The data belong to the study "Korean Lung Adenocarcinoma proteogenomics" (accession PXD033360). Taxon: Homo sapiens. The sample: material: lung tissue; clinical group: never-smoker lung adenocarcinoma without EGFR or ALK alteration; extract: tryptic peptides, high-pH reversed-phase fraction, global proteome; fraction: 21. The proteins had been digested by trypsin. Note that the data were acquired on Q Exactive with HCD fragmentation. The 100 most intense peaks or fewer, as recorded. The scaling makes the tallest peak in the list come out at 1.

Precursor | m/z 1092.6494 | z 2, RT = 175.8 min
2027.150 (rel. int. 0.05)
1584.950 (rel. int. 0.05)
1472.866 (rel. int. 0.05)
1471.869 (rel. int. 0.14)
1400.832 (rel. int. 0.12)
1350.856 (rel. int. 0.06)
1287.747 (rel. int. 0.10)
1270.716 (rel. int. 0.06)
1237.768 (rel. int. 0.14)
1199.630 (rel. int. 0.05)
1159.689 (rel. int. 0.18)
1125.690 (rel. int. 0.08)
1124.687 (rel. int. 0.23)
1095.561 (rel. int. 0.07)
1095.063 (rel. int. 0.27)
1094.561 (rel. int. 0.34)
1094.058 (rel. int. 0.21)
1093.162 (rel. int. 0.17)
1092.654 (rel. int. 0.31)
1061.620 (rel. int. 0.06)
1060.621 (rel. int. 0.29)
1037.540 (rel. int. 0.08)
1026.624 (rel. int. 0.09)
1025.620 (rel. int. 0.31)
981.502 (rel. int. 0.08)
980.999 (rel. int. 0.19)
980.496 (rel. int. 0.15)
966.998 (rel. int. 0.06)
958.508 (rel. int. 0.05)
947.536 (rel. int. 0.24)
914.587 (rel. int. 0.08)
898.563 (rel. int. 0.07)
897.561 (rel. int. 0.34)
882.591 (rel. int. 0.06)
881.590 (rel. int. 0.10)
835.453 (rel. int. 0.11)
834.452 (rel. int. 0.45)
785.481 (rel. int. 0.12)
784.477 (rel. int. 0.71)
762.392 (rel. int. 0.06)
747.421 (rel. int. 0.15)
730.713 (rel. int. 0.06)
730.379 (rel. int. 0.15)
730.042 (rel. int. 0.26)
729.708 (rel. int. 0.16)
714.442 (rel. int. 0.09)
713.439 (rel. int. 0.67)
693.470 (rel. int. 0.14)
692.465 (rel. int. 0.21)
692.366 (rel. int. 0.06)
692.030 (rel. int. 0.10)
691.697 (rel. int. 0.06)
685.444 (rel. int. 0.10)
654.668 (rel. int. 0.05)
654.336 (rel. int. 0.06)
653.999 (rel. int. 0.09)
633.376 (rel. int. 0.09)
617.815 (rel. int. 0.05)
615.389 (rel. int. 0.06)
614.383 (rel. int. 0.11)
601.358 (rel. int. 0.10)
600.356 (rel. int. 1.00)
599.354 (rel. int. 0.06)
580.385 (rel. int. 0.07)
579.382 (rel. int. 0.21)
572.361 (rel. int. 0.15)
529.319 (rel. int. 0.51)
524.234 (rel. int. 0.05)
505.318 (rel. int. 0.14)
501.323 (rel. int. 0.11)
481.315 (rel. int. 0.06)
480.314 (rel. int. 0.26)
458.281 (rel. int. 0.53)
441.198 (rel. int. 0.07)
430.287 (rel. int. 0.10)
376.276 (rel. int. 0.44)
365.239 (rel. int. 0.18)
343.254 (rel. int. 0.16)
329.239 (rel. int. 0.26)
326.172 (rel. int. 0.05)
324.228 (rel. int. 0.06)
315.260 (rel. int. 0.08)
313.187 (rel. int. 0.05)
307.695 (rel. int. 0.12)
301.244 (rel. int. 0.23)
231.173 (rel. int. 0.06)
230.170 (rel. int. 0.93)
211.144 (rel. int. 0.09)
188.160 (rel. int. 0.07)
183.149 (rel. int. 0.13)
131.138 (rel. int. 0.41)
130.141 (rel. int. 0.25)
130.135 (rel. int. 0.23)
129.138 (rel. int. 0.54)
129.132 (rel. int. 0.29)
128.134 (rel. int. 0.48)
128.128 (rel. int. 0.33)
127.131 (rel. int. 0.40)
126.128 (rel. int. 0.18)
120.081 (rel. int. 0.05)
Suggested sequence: (tmt)-VEAAIALQVLISNQEK(tmt), 99%
Modifications: a TMT 6/10/11-plex tag on the N-terminus and a TMT 6/10/11-plex tag on K16; Calculated monoisotopic mass: 2183.2931 Da; Share of listed intensity explained: 72%; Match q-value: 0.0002; Organism: Homo sapiens; Measured neutral mass: 2183.284 Da; Residues the ladder does not order: none
Assigned peaks: reporter ion = 126.128, reporter ion = 127.131, reporter ion = 128.128, reporter ion = 128.134, reporter ion = 129.132, reporter ion = 129.138, reporter ion = 130.135, reporter ion = 130.141, reporter ion = 131.138, cleaved tag = 230.170, cleaved tag M+1 = 231.173, a1 = 301.244, int(ALQ) = 313.187, b1 = 329.239, y1 = 376.276, a2 = 430.287, b2 = 458.281, a3 = 501.323, y2 = 505.318, b3 = 529.319, a4 = 572.361, b4 = 600.356, b4 M+1 = 601.358, y3 = 633.376, a5 = 685.444, b5 = 713.439, b5 M+1 = 714.442, y4 = 747.421, b6 = 784.477, b6 M+1 = 785.481, y5 = 834.452, y5 M+1 = 835.453, b7 = 897.561, b7 M+1 = 898.563, y6 = 947.536, b8 = 1025.620, b8 M+1 = 1026.624, y7 = 1060.621, y7 M+1 = 1061.620, precursor++ = 1092.654, precursor++ M+1 = 1093.162, b9 = 1124.687, b9 M+1 = 1125.690, y8 = 1159.689, b10 = 1237.768, y9-NH3 = 1270.716, y9 = 1287.747, b11 = 1350.856, y10 = 1400.832, y11 = 1471.869, y11 M+1 = 1472.866, y12 = 1584.950